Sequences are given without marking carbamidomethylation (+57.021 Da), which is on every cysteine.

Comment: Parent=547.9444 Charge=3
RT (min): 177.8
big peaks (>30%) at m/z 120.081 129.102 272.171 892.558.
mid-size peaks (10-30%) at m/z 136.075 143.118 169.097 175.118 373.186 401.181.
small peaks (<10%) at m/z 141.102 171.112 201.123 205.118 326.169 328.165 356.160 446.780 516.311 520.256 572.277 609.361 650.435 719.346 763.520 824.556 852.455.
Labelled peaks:
y1 +R 175.118
y2 +P 272.171
y5 +NAD 572.277
y6 +F 719.346
b3 +DPI 326.169
b6 +LGL 609.361
b8 +NE 852.455
LG-CO internal 143.118
LG internal 171.112
imm(F) 120.081
Peptide call: DPILGLNEAFNADPR (0.99)
Modified residues: none | Chemical formula: C72H112N20O24 | Precursor error: -2.7 ppm | Matched intensity: 52% | Taxon: Pseudomonas putida | Observed mass: 1640.811 Da

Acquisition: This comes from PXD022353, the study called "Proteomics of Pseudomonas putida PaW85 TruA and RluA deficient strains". Species sampled: Pseudomonas putida KT2440. Experimental condition: strain: PaW85 (KT2440 isogenic); material: whole cells; genotype: wild type; medium: M9 glucose + casamino acids; time: mid-log phase. Protease: trypsin. Note that the instrument was LTQ Orbitrap XL.